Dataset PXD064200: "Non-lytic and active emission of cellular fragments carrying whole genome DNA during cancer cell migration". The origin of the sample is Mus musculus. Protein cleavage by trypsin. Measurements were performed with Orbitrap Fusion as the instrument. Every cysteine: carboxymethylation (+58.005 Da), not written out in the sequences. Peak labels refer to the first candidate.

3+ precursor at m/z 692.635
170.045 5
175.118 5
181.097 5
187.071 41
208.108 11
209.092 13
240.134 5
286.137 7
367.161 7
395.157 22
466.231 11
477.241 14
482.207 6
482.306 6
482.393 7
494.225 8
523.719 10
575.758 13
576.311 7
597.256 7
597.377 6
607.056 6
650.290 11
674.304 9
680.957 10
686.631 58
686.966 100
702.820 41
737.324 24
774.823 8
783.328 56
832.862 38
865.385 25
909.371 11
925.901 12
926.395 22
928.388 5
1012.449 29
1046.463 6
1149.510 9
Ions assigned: {"y(1)+ +R": 175.118, "y(4)+ +STN": 477.241, "y(5)+ +V": 576.311, "y(6)+ +C": 737.324, "y(7)+ +Q": 865.385, "y(8)+ +F": 1012.449, "y(9)+ +H": 1149.510, "y(11)++ +PT": 674.304, "y(12)++ +G": 702.820, "y(13)++ +C": 783.328, "y(14)++ +V": 832.862, "y(16)++ +GE": 925.901, "b(2)-H2O+": 208.108, "b(2)-NH3+": 209.092, "b(4)-NH3+": 395.157, "b(5)-NH3+": 494.225, "b(9)-H2O+": 909.371, "b(10)-H2O++": 523.719, "b(11)-H2O++": 597.256, "precursor-H2O+++": 686.631, "precursor-NH3+++": 686.966, "internal GE": 187.071, "internal GEV": 286.137, "y(16)++ iso1": 926.395}
Match: QPGEVCGPTHFQCVSTNR (very high, 99%)
PTMs: only the fixed ones
Calculated mass: 2074.8837 Da
Share of listed intensity explained: 83%
Bonds covered: 12 of 17
From protein: Basement membrane-specific heparan sulfate proteoglycan core protein (Hspg2, Q05793)
Residues: 363-380
Precursor neutral mass: 2074.883 Da
Order not shown by the fragments: Q1-P2, G3-E4, P8-T9, S15-N17